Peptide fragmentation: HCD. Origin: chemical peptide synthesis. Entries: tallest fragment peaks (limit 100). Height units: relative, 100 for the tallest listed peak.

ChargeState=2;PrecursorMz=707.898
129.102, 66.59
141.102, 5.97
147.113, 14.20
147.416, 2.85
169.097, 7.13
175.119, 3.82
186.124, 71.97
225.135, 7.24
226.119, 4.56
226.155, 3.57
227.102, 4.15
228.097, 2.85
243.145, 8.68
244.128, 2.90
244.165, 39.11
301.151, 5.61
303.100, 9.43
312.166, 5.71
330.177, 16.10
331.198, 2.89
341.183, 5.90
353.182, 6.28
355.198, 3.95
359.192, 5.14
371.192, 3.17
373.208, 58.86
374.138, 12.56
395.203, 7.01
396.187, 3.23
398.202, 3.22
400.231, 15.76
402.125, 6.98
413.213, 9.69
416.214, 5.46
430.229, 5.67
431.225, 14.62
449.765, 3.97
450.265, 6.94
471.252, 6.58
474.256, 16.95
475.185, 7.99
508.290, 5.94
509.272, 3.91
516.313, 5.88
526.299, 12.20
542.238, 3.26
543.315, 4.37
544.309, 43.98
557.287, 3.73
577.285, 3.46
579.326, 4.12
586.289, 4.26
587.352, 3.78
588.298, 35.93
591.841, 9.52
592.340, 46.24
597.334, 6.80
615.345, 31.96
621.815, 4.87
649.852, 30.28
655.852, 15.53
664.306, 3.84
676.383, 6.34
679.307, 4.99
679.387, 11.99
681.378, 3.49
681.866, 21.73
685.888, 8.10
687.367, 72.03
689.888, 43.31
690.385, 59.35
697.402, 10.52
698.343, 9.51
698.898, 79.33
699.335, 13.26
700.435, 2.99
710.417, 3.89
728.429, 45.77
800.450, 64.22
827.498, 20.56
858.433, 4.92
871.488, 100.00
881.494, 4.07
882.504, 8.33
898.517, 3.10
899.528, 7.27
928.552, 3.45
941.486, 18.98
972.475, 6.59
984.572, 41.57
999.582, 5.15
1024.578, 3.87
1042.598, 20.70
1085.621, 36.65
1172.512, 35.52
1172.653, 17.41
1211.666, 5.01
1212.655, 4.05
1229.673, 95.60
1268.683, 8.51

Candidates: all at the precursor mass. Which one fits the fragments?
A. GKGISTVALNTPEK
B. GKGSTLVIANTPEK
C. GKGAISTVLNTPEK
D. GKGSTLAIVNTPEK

D

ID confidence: confident
Peak labels: y1-H2O at 129.102, y1 at 147.113, b2-NH3 at 169.097, b2 at 186.124, b3-H2O at 225.135, b3-NH3 at 226.119, int PE at 227.102, b3 at 243.145, b4-H2O at 312.166, b4 at 330.177, y3-H2O at 355.198, int GSTL at 359.192, y3 at 373.208, b5-H2O at 413.213, b5 at 431.225, y4 at 474.256, a6 at 516.313, b6-H2O at 526.299, y10²⁺ at 543.315, b6 at 544.309, a7 at 587.352, y5 at 588.298, b7-H2O at 597.334, b7 at 615.345, y13²⁺ at 679.387, y6 at 687.367, p-H2O²⁺ at 698.898, a8 at 700.435, b8-H2O at 710.417, b8 at 728.429, y7 at 800.450, b9 at 827.498, y8 at 871.488, y9 at 984.572, b11-H2O at 1024.578, b11 at 1042.598, y10 at 1085.621, y11 at 1172.653, y12-H2O at 1211.666, y12-NH3 at 1212.655, y12 at 1229.673, b13 at 1268.683